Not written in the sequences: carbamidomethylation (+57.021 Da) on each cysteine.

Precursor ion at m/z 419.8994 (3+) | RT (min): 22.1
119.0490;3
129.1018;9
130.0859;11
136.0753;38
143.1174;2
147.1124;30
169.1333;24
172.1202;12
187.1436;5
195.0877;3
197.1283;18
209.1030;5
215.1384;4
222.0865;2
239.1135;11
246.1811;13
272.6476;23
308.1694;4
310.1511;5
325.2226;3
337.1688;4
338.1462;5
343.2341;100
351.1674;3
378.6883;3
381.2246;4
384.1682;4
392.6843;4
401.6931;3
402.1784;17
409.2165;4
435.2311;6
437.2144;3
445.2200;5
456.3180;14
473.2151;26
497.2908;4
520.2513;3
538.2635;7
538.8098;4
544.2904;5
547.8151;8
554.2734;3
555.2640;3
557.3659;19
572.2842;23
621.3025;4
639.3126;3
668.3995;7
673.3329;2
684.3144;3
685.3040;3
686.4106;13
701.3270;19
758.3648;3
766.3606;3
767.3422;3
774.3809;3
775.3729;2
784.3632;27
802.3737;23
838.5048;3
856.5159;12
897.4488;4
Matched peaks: [(147.11, "y1 +K"), (246.18, "y2 +V"), (343.23, "y3 +P"), (172.12, "y3(2+)"), (456.32, "y4 +L"), (557.37, "y5 +T"), (686.41, "y6 +E"), (856.52, "y8 +AV"), (497.29, "y9(2+) +H"), (547.82, "y10(2+) +T"), (402.18, "b3 +YTH"), (473.22, "b4 +A"), (572.28, "b5 +V"), (701.33, "b6 +E"), (351.17, "b6(2+)"), (802.37, "b7 +T"), (401.69, "b7(2+)"), (129.10, "y1-18"), (130.09, "y1-17"), (325.22, "y3-18"), (668.40, "y6-18"), (838.50, "y8-18"), (538.81, "y10-18(2+)"), (384.17, "b3-18"), (554.27, "b5-18"), (784.36, "b7-18"), (392.68, "b7-18(2+)"), (897.45, "b8-18"), (445.22, "a4"), (544.29, "a5"), (673.33, "a6"), (774.38, "a7"), (169.13, "PV-28 internal"), (187.14, "TL-28 internal"), (197.13, "PV internal"), (209.10, "HA internal"), (215.14, "TL internal"), (239.11, "TH internal"), (308.17, "HAV internal"), (310.15, "THA internal"), (437.21, "HAVE internal"), (136.08, "Imm-Y")]
Candidate peptides:
  YTHAVETLPVK: 0.99
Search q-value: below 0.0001; Protein: Foldase protein PrsA (prsA, A0A0D8FUV8); Protein's organism: Ferrimicrobium acidiphilum; Precursor neutral mass: 1256.676 Da

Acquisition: Source species: Ferrimicrobium acidiphilum DSM 19497. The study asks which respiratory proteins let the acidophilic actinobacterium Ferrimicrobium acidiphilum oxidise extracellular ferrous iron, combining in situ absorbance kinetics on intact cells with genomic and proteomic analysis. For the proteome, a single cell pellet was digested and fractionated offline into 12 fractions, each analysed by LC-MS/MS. Recorded for this sample: strain: DSM 19497; material: cells. Digestion: trypsin. Tandem mass spectra were obtained on Orbitrap Fusion by means of HCD fragmentation.